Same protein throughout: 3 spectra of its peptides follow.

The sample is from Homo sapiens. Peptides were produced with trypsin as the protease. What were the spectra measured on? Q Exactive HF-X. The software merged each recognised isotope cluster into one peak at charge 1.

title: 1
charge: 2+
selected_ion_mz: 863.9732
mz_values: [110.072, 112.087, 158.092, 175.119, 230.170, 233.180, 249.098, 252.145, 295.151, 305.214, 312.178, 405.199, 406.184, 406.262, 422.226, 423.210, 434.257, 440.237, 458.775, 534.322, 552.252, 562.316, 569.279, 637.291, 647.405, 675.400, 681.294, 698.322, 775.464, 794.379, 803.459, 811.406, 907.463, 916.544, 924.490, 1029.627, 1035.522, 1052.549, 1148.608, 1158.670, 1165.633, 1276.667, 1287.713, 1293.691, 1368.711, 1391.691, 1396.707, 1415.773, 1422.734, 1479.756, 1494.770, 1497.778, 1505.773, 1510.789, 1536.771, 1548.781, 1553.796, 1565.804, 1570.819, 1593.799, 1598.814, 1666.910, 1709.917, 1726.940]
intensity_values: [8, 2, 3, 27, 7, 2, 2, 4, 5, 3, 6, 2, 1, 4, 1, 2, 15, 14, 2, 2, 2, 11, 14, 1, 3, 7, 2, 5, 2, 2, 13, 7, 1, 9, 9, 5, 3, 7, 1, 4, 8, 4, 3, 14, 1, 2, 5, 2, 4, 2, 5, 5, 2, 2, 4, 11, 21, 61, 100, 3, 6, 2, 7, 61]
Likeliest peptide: [TMTpro]-EQLQLLEEQHR (99%)
Explained peaks: 1726.94 [p], 175.12 [y1], 434.26 [b1], 569.28 [y4], 440.24 [y3], 1293.69 [y10], 803.46 [b4], 562.32 [b2], 924.49 [y7], 916.54 [b5], 1165.63 [y9], 110.07 [immonium H], 1052.55 [y8], 811.41 [y6], 675.40 [b3], 312.18 [y2], 1029.63 [b6], 295.15 [y2-NH3], 698.32 [y5], 1158.67 [b7], 1276.67 [y10-NH3], 406.26 [a1], 1287.71 [b8], 647.41 [a3], 305.21 [tag ion], 1035.52 [y8-NH3], 158.09 [y1-NH3], 534.32 [a2], 1415.77 [b9], 794.38 [y6-NH3], 423.21 [y3-NH3], 775.46 [a4], 112.09 [immonium R-NH3], 681.29 [y5-NH3], 552.25 [y4-NH3], 907.46 [y7-NH3], 1148.61 [y9-NH3], 422.23 [y3-H2O]

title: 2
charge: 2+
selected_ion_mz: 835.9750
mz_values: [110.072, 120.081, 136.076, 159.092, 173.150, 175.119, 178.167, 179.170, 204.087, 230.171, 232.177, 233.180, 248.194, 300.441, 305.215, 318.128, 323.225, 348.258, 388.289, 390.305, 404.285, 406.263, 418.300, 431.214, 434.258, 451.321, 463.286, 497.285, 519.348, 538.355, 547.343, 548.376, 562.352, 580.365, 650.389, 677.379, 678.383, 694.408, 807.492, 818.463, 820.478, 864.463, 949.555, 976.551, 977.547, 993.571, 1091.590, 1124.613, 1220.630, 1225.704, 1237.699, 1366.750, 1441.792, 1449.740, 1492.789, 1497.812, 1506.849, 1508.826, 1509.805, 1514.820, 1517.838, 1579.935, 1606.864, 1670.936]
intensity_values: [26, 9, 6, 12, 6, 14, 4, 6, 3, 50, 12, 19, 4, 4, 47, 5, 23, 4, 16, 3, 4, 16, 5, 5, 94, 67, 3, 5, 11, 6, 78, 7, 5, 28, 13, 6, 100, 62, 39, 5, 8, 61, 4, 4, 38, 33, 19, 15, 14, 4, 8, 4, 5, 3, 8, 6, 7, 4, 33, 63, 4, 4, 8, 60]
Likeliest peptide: [TMTpro]-ELMWLNEK[TMTpro] (99%)
Explained peaks: 678.38 [b3], 434.26 [b1], 547.34 [b2], 451.32 [y1], 694.41 [y3], 864.46 [b4], 305.22 [tag ion], 807.49 [y4], 977.55 [b5], 993.57 [y5], 580.37 [y2], 1091.59 [b6], 406.26 [a1], 1124.61 [y6], 1220.63 [b7], 650.39 [a3], 159.09 [immonium W], 519.35 [a2], 1237.70 [y7], 677.38 [y3-NH3], 562.35 [y2-H2O], 318.13 [internal MW], 497.29 [y5²⁺], 431.21 [internal LMW], 949.56 [a5], 976.55 [y5-NH3]

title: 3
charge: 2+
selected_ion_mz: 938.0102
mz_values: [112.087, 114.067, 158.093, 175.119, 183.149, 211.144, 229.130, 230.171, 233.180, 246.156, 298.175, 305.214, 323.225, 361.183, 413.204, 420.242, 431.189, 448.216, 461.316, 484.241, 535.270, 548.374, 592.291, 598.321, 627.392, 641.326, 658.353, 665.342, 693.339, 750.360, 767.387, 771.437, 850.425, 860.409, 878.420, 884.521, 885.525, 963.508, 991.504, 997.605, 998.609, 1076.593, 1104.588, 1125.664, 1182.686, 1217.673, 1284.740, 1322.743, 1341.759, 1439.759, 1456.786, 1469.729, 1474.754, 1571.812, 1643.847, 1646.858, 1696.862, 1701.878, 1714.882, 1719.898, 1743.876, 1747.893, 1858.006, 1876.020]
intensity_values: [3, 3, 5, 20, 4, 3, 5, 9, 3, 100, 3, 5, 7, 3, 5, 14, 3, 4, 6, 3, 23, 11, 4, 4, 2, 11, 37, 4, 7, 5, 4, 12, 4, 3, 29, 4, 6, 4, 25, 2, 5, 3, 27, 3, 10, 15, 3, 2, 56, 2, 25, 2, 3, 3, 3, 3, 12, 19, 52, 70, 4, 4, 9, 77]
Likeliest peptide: [TMTpro]-DDGTGQLLLPLSDAR (99%)
Explained peaks: 246.16 [y2], 658.35 [y6], 878.42 [b6], 1104.59 [b8], 991.50 [b7], 535.27 [b2], 175.12 [y1], 1217.67 [b9], 420.24 [b1], 771.44 [y7], 641.33 [y6-NH3], 1182.69 [y11], 693.34 [b4], 229.13 [y2-NH3], 413.20 [internal PLSD], 158.09 [y1-NH3], 305.21 [tag ion], 750.36 [b5], 850.43 [a6], 183.15 [internal LP-CO], 884.52 [y8], 665.34 [a4], 592.29 [b3], 963.51 [a7], 448.22 [y4], 211.14 [internal LP], 361.18 [y3], 860.41 [b6-H2O], 298.18 [internal PLS], 112.09 [immonium R-NH3], 1125.66 [y10], 1076.59 [a8], 484.24 [internal PLSDA], 431.19 [y4-NH3], 1322.74 [y13-H2O], 997.61 [y9]

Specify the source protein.
Plectin (PLEC, Q15149).